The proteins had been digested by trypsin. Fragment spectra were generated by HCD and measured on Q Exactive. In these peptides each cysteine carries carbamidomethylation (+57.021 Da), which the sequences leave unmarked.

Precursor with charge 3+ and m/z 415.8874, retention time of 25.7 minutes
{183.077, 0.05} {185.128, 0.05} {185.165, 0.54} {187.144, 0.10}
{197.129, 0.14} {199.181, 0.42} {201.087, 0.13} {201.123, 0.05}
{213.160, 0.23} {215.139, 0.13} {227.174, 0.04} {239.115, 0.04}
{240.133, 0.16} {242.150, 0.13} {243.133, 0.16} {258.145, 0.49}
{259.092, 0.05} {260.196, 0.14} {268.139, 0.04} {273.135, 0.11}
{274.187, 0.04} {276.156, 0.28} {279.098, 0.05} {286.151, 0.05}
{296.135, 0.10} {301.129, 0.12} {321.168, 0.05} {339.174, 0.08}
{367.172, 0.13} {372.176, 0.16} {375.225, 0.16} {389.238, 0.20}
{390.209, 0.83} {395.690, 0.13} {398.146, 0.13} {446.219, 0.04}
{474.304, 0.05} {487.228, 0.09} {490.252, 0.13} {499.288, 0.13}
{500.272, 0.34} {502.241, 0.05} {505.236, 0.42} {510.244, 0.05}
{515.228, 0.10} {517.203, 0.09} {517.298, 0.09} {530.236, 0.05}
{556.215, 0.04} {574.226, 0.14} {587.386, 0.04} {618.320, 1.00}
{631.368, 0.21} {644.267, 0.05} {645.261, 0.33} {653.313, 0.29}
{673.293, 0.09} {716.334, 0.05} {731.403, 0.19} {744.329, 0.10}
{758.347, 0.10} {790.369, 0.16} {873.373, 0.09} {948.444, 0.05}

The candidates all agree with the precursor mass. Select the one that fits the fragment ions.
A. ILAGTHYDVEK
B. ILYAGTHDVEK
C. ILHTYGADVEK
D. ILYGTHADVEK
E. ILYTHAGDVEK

ILAGTHYDVEK (A). Matching b and y ions: 10 for A, 5 for B, 6 for C, 5 for D and 6 for E.

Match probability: 99%
Ions assigned: 199.181 a2, 227.174 b2, 242.150 int(LAG), 258.145 y2-H2O, 276.156 y2, 296.135 int(GTH), 367.172 int(AGTH), 375.225 y3, 395.690 y6++, 446.219 y7++, 490.252 y4, 510.244 y9++, 515.228 int(HYDV), 517.203 int(THYD), 653.313 y5, 790.369 y6, 948.444 y8